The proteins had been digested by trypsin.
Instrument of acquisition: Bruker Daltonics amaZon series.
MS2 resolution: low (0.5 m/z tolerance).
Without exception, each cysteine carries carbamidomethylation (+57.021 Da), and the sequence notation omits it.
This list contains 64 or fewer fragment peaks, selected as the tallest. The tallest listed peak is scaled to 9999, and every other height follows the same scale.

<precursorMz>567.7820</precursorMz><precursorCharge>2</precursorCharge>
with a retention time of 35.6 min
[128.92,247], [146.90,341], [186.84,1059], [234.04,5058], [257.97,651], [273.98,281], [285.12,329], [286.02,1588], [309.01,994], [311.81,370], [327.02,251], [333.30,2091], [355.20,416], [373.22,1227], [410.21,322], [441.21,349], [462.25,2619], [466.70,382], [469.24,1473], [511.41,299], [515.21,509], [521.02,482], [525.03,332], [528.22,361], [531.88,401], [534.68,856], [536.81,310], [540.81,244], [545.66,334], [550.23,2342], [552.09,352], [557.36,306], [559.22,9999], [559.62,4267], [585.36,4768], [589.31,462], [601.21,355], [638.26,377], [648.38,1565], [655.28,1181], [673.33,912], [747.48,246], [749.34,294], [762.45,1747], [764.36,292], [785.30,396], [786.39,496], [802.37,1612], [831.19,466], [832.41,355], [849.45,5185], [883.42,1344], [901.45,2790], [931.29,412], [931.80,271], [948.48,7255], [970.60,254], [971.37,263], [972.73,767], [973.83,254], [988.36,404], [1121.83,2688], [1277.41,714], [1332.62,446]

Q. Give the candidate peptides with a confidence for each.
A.
- ADVSNSVEVSK	secure, 99%

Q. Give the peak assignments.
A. 234.04 -> y2 | 286.02 -> b3 | 333.30 -> y3 | 355.20 -> b4-H2O | 373.22 -> b4 | 462.25 -> y4 | 469.24 -> b5-H2O | 557.36 -> b6-NH3 | 559.22 -> parent-H2O++ | 559.62 -> parent-NH3++ | 648.38 -> y6 | 655.28 -> b7-H2O | 673.33 -> b7 | 762.45 -> y7 | 785.30 -> b8-NH3 | 802.37 -> b8 | 849.45 -> y8 | 883.42 -> b9-H2O | 901.45 -> b9 | 948.48 -> y9 | 970.60 -> b10-H2O | 971.37 -> b10-NH3 | 988.36 -> b10

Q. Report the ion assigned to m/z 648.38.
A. Ion y6 is the peak at m/z 648.38: the last 6 residues (SVEVSK), charge 1+.

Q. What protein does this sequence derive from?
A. Reductase domain-containing protein (dnm_023000, A0A975GM36), residues 61 to 71.

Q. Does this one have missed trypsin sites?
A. No site was missed.

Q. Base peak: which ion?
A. Assignment for m/z 559.22: parent-H2O++, i.e. the whole peptide after loss of water.